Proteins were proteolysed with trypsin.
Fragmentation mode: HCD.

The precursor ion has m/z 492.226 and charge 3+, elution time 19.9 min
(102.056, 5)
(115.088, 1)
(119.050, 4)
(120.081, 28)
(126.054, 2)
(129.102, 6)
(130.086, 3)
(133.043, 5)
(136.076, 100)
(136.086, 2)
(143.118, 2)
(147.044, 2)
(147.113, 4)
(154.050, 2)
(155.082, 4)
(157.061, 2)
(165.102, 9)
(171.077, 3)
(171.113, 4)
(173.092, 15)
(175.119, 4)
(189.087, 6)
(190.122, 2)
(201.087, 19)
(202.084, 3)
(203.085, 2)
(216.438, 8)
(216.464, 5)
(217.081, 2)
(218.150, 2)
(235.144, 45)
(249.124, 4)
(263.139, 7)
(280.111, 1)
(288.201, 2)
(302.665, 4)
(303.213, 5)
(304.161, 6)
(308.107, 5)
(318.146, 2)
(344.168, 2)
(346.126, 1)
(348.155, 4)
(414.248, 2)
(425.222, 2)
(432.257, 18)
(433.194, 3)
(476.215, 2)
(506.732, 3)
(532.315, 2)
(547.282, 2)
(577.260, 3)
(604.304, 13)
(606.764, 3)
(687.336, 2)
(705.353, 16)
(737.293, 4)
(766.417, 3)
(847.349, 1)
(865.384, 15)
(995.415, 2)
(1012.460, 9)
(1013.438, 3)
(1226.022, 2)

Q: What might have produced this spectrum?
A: YVAEFC(+57.02)TGDERK (0.99)

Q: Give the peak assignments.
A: Y immonium 136.076; a2 235.144; F immonium 120.081; internal-AE 201.087; y3 432.257; y6 705.353; internal-AE-CO 173.092; y7 865.384; y5 604.304; y8 1012.460; b2 263.139; y1-H2O 129.102; C(cam) immonium 133.043; internal-FC(+57.02) 308.107; y2 303.213; E immonium 102.056; y1 147.113; internal-VA 171.113; internal-AEF 348.155; y10++ 606.764; y7++ 433.194; y8++ 506.732; y1-NH3 130.086; y6-H2O 687.336; internal-VA-CO 143.118; y3-H2O 414.248; y4 547.282; y8-NH3 995.415; internal-FC(+57.02)-CO 280.111

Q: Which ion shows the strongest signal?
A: The ion at m/z 136.076 is Y immonium, corresponding to the immonium ion of tyrosine.

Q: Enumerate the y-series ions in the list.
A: y1, y2, y3, y4, y5, y6, y7, y8 and y10.